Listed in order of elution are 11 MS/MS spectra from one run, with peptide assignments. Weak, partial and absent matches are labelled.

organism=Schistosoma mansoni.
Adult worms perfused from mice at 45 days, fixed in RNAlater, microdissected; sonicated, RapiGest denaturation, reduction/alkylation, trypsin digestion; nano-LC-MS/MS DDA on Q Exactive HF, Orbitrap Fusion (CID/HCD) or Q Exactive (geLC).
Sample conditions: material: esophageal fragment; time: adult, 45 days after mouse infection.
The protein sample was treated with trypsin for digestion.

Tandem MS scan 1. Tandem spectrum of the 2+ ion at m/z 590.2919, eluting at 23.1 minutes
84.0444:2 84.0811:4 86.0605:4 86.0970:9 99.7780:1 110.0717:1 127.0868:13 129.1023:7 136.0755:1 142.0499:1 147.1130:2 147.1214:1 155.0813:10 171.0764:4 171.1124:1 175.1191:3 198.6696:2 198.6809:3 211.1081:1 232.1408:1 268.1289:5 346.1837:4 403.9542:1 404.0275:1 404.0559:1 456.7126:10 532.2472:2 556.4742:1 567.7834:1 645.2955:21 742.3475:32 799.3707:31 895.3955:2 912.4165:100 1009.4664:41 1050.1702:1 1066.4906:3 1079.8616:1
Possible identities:
1. IGPP[Oxidation]GPP[Oxidation]GENGR | moderate, 75%
Neutral mass: 1178.569 Da
Fragment matches: 84.0444 is imm(E-H2O), 86.0970 is imm(L/I), 127.0868 is GP-CO internal, 155.0813 is GP internal, 171.0764 is P[Oxidation]G internal, 171.1124 is b(2), 175.1191 is y(1), 211.1081 is PP[Oxidation] internal, 232.1408 is y(2), 268.1289 is GPP[Oxidation] internal, 346.1837 is y(3), 456.7126 is y(9)++, 532.2472 is y(5), 645.2955 is y(6), 742.3475 is y(7), 799.3707 is y(8), 895.3955 is y(9)-NH3, 912.4165 is y(9), 1009.4664 is y(10), 1066.4906 is y(11)

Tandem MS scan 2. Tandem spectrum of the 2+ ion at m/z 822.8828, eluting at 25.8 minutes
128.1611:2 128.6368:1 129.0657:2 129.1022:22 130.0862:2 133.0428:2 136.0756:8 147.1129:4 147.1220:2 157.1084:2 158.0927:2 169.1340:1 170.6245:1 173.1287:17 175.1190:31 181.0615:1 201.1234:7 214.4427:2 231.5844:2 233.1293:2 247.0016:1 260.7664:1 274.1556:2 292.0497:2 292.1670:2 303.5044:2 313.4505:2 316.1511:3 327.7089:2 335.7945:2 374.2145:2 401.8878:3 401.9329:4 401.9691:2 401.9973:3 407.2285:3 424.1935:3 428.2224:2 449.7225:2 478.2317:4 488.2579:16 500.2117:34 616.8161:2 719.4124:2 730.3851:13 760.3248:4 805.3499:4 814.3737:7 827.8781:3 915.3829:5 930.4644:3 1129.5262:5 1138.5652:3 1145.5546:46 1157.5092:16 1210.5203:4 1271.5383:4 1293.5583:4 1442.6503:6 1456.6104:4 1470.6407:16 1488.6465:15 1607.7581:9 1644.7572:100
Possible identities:
1. KYADSQAELENAQR and a sodium ion in place of a proton (+21.982 Da), position not fixed by the fragments | high, 90%
Neutral mass: 1643.751 Da
Fragment matches: 136.0756 is imm(Y), 157.1084 is y(1)-H2O, 158.0927 is y(1)-NH3, 175.1190 is y(1), 274.1556 is b(2)-H2O, 292.1670 is b(2), 374.2145 is y(3), 488.2579 is y(4), 500.2117 is b(4), 730.3851 is y(6), 814.3737 is precursor-NH3++, 915.3829 is b(8), 930.4644 is y(8), 1145.5546 is y(10), 1157.5092 is b(10), 1442.6503 is a(13), 1470.6407 is b(13), 1644.7572 is precursor

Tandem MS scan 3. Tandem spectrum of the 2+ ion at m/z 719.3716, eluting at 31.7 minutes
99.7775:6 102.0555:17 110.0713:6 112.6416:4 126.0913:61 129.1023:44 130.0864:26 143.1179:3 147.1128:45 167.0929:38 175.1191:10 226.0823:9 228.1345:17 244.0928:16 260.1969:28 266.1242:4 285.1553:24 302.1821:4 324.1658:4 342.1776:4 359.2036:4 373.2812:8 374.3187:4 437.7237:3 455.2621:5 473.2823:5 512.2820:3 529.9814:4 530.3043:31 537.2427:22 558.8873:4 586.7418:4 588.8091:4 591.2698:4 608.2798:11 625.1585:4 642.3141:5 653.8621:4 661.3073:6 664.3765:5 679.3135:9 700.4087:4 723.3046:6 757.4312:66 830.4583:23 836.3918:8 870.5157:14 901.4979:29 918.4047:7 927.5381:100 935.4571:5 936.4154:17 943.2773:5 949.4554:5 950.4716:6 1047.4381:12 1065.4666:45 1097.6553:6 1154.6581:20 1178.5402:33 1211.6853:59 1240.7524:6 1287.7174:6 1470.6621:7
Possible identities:
1. ENVH[Carbamidomethyl]AAQEELLK | moderate, 75%
Neutral mass: 1436.729 Da
Fragment matches: 102.0555 is a(1), 110.0713 is imm(H), 129.1023 is y(1)-H2O, 130.0864 is y(1)-NH3, 147.1128 is y(1), 226.0823 is b(2)-H2O, 244.0928 is b(2), 260.1969 is y(2), 373.2812 is y(3), 537.2427 is b(4), 608.2798 is b(5), 661.3073 is b(6)-H2O, 679.3135 is b(6), 830.4583 is y(7), 901.4979 is y(8), 918.4047 is b(8)-H2O, 936.4154 is b(8), 1047.4381 is b(9)-H2O, 1065.4666 is b(9), 1178.5402 is b(10)

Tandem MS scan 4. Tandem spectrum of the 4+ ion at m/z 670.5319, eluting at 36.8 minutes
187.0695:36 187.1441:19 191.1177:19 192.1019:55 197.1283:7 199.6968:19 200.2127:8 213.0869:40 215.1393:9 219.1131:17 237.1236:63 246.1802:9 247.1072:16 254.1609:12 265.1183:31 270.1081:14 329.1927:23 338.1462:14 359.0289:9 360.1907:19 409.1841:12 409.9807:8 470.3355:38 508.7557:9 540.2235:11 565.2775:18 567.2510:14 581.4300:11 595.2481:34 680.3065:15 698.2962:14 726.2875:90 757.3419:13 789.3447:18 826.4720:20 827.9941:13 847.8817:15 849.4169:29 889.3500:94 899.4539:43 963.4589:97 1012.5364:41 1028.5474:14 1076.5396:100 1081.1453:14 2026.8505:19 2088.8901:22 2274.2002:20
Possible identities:
1. ADAAEHMYPDGPDDNGNM[Oxidation]FERPGR at M+1 | low, 55%
2. ADAAEHMYPDGP[Oxidation]DDNGNMFERPGR at M+1 | very low, 20%
3. ADAAEHMYPDGPDDNGNMFERP[Oxidation]GR at M+1 | very low, 10%
Protein's organism: Schistosoma mansoni
Neutral mass: 2678.098 Da (M+1 peak)
Fragment matches under the best match: 187.0695 is b(2), 270.1081 is PDG internal, 329.1927 is y(3), 338.1462 is AEH internal, 409.1841 is AAEH internal, 567.2510 is a(6), 595.2481 is b(6), 698.2962 is a(7), 726.2875 is b(7), 757.3419 is y(14)-CH4SO++, 789.3447 is y(14)++, 889.3500 is b(8)

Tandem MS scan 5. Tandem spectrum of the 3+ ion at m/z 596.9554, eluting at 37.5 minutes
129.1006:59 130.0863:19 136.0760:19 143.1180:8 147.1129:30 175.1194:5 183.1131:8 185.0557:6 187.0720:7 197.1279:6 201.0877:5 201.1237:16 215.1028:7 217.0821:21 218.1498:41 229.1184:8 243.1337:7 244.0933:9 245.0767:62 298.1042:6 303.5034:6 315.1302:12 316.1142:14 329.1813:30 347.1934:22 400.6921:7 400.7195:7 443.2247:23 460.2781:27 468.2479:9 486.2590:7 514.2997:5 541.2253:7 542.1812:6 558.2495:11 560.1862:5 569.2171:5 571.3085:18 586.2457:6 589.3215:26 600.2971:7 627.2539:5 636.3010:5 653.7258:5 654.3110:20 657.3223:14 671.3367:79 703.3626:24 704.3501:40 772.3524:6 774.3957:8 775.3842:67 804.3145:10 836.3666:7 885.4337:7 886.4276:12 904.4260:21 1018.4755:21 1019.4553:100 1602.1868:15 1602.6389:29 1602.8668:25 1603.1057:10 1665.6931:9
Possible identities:
1. LDKENAVDEADQ[Deamidated]LEAK | very high, 99%
Elemental formula: C74H121N19O32
Cleavages seen: 13 of 15
Neutral mass: 1787.844 Da
Fragment matches: 130.0863 is y(1)-NH3, 147.1129 is y(1), 187.0720 is AD internal, 201.0877 is EA internal, 201.1237 is a(2), 215.1028 is VD internal, 217.0821 is DE-CO internal, 218.1498 is y(2), 229.1184 is b(2), 243.1337 is Q[Deamidated]L internal, 244.0933 is EN internal, 245.0767 is DE internal, 298.1042 is DEA-H2O internal, 315.1302 is ENA internal, 316.1142 is DEA internal, 329.1813 is y(3)-H2O, 347.1934 is y(3), 443.2247 is b(8)++, 460.2781 is y(4), 468.2479 is b(4)-H2O, 486.2590 is b(4), 571.3085 is y(5)-H2O, 589.3215 is y(5), 600.2971 is b(5), 654.3110 is b(6)-NH3, 671.3367 is b(6), 704.3501 is y(6), 772.3524 is y(14)-NH3++, 775.3842 is y(7), 885.4337 is b(8), 886.4276 is y(8)-H2O, 904.4260 is y(8), 1019.4553 is y(9)

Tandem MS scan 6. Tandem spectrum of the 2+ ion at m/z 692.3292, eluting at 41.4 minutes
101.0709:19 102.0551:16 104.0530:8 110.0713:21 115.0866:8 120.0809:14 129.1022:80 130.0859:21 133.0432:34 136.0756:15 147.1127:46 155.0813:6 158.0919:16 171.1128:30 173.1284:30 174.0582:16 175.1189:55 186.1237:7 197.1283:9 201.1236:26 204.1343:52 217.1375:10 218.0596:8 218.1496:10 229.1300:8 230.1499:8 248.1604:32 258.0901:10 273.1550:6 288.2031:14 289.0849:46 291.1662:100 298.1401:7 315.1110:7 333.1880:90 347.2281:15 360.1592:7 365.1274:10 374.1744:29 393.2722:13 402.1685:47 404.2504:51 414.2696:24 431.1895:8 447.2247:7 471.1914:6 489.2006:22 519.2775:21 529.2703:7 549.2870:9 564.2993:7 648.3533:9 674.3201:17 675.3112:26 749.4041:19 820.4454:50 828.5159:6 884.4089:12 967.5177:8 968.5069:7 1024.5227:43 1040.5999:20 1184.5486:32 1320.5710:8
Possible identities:
1. TPC[Carbamidomethyl]GFATVSDVTK at M+1 | high, 90%
Elemental formula: C59H95N15O21S
Cleavages seen: 10 of 12
Protein's organism: Schistosoma mansoni
Neutral mass: 1382.644 Da (M+1 peak)
Fragment matches: 120.0809 is imm(F), 129.1022 is y(1)-H2O, 130.0859 is y(1)-NH3, 133.0432 is imm(C(cam)), 147.1127 is y(1), 171.1128 is a(2), 230.1499 is y(2)-H2O, 248.1604 is y(2), 315.1110 is PC[Carbamidomethyl]G internal, 347.2281 is y(3), 365.1274 is C[Carbamidomethyl]GF internal, 549.2870 is y(5), 648.3533 is y(6), 749.4041 is y(7), 820.4454 is y(8), 967.5177 is y(9), 1024.5227 is y(10), 1184.5486 is y(11)

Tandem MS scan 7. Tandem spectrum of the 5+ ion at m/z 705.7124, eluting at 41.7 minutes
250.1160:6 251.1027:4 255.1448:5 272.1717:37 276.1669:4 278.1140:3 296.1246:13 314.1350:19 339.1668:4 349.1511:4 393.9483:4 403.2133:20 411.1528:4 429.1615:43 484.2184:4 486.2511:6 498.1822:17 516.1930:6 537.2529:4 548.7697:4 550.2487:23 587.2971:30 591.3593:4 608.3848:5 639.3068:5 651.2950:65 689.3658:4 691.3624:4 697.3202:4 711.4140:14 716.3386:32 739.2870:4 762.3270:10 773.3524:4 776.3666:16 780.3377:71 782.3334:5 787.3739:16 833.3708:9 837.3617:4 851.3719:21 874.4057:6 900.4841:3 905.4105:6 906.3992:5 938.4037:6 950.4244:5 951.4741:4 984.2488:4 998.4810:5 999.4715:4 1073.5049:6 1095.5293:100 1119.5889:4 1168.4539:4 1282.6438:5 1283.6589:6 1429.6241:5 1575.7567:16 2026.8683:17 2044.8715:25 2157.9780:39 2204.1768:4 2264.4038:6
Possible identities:
1. FSNYSNSVHQQHHVYSEIPTDDSAETM[Oxidation]MPR at M+1 | high, 85%
Elemental formula: C149H219N43O53S2
Cleavages seen: 13 of 29
Protein's organism: Schistosoma mansoni
Neutral mass: 3523.526 Da (M+1 peak)
Fragment matches: 251.1027 is YS internal, 255.1448 is y(2)-NH3, 272.1717 is y(2), 278.1140 is NY internal, 296.1246 is PTD-H2O internal, 314.1350 is PTD internal, 349.1511 is b(3), 403.2133 is y(3), 429.1615 is PTDD internal, 486.2511 is y(4)-CH4SO, 516.1930 is PTDDS internal, 537.2529 is HHVY internal, 550.2487 is y(4), 587.2971 is y(5)-CH4SO, 651.2950 is y(5), 716.3386 is y(6)-CH4SO, 762.3270 is y(6)-H2O, 780.3377 is y(6), 787.3739 is y(7)-CH4SO, 833.3708 is b(14)++, 851.3719 is y(7), 874.4057 is y(8)-CH4SO, 906.3992 is b(15)-NH3++, 938.4037 is y(8), 1168.4539 is y(10), 1429.6241 is b(12), 2026.8683 is b(17)-H2O, 2044.8715 is b(17), 2157.9780 is b(18)

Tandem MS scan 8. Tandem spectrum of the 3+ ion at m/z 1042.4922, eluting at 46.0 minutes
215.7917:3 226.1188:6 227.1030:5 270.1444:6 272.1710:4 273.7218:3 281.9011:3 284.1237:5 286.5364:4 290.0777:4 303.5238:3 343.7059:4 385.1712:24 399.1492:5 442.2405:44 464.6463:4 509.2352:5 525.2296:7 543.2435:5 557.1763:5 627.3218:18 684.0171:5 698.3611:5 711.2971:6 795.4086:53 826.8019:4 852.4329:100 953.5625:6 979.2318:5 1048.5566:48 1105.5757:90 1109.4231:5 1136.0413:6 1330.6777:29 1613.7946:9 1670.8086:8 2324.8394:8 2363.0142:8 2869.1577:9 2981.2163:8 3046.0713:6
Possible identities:
1. DGTP[Oxidation]GVDAPDGEVGATGPEGPQGPVGPAGQP[Oxidation]GPR | very low, 35%
Neutral mass: 3124.455 Da
Fragment matches: 226.1188 is PQ internal, 227.1030 is PE internal, 270.1444 is P[Oxidation]GV internal, 272.1710 is y(2), 284.1237 is DAP internal, 385.1712 is P[Oxidation]GVD internal, 399.1492 is DAPD internal, 442.2405 is y(4), 509.2352 is PEGPQ internal, 525.2296 is b(6)-H2O, 543.2435 is b(6), 627.3218 is y(6), 698.3611 is y(7), 711.2971 is b(8)-H2O, 795.4086 is y(8), 852.4329 is y(9), 1048.5566 is y(11), 1105.5757 is y(12), 1109.4231 is b(12)-H2O, 1330.6777 is y(14), 1613.7946 is y(17), 1670.8086 is y(18)

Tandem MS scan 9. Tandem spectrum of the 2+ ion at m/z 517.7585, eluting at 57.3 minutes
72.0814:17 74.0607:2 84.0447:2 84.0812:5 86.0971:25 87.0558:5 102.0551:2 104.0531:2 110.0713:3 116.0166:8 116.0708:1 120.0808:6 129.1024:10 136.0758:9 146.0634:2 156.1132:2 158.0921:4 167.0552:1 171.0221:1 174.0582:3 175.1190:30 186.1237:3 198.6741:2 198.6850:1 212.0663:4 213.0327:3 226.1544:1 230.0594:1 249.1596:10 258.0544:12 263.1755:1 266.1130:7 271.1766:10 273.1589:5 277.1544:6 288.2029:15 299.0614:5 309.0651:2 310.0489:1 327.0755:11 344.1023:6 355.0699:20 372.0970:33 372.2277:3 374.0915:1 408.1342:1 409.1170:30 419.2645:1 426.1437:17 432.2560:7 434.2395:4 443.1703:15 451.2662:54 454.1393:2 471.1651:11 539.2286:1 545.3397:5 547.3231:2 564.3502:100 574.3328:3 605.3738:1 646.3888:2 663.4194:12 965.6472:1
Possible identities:
1. C[Carbamidomethyl]N[Ammonia-loss]NVLYIR | low, 50%
2. C[Carbamidomethyl]NN[Ammonia-loss]VLYIR | very low, 25%
Neutral mass: 1033.502 Da
Fragment matches under the best match: 72.0814 is imm(V), 86.0971 is imm(L/I), 87.0558 is imm(N), 136.0758 is imm(Y), 158.0921 is y(1)-NH3, 175.1190 is y(1), 212.0663 is N[Ammonia-loss]N internal, 230.0594 is a(2), 249.1596 is LY-CO internal, 258.0544 is b(2), 271.1766 is y(2)-NH3, 277.1544 is LY internal, 288.2029 is y(2), 344.1023 is a(3), 355.0699 is b(3)-NH3, 372.0970 is b(3), 434.2395 is y(3)-NH3, 443.1703 is a(4), 451.2662 is y(3), 454.1393 is b(4)-NH3, 471.1651 is b(4), 547.3231 is y(4)-NH3, 564.3502 is y(4), 646.3888 is y(5)-NH3, 663.4194 is y(5)

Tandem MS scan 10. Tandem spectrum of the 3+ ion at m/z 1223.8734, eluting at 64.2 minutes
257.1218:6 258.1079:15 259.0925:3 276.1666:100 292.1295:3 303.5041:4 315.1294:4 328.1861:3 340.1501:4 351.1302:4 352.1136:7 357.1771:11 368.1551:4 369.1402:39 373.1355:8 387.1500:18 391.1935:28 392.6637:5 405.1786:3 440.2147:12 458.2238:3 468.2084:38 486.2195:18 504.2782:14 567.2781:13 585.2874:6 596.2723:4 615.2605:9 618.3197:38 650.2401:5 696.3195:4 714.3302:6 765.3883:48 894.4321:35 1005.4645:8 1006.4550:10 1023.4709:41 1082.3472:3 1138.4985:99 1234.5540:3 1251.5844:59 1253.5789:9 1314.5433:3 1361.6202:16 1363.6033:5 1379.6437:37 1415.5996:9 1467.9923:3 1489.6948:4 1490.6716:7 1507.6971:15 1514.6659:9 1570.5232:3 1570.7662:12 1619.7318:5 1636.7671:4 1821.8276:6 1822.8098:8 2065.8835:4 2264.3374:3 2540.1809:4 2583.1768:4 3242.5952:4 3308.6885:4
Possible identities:
1. EQQ[Deamidated]VVELNEENYQDEGEQQQLDEEFNLDTR | low, 50%
2. EQ[Deamidated]QVVELNEENYQDEGEQQQLDEEFNLDTR | low, 45%
Protein's organism: Schistosoma mansoni
Neutral mass: 3668.598 Da
Fragment matches under the best match: 257.1218 is QQ internal, 258.1079 is b(2), 259.0925 is EE internal, 276.1666 is y(2), 292.1295 is YQ internal, 315.1294 is GEQ internal, 328.1861 is Q[Deamidated]VV internal, 357.1771 is QQ[Deamidated]V internal, 369.1402 is b(3)-H2O, 373.1355 is NEE internal, 387.1500 is b(3), 391.1935 is y(3), 458.2238 is a(4), 468.2084 is b(4)-H2O, 486.2195 is b(4), 504.2782 is y(4), 567.2781 is b(5)-H2O, 585.2874 is b(5), 618.3197 is y(5), 696.3195 is b(6)-H2O, 714.3302 is b(6), 765.3883 is y(6), 894.4321 is y(7), 1005.4645 is y(8)-H2O, 1006.4550 is y(8)-NH3, 1023.4709 is y(8), 1138.4985 is y(9), 1234.5540 is y(10)-NH3, 1251.5844 is y(10), 1361.6202 is y(11)-H2O, 1379.6437 is y(11), 1489.6948 is y(12)-H2O, 1490.6716 is y(12)-NH3, 1507.6971 is y(12), 1821.8276 is y(15), 2065.8835 is y(17)

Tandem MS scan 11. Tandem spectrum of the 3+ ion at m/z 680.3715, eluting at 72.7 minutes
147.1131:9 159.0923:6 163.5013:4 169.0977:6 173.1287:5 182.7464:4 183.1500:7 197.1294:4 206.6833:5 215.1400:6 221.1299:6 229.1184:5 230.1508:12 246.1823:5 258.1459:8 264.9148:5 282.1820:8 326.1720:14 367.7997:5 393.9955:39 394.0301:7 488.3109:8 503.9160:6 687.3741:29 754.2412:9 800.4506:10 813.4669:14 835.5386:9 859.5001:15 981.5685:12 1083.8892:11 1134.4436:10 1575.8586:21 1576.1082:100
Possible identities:
1. IPALYEIC[Carbamidomethyl]PPAPLDIEVK at M+1 | high, 90%
Elemental formula: C95H152N20O27S
Cleavages seen: 8 of 17
Protein's organism: Schistosoma mansoni
Neutral mass: 2038.093 Da (M+1 peak)
Fragment matches: 147.1131 is y(1), 183.1500 is a(2), 246.1823 is y(2), 282.1820 is b(3), 326.1720 is PLD internal, 488.3109 is y(4), 687.3741 is b(6), 800.4506 is b(7), 813.4669 is y(7), 981.5685 is y(9)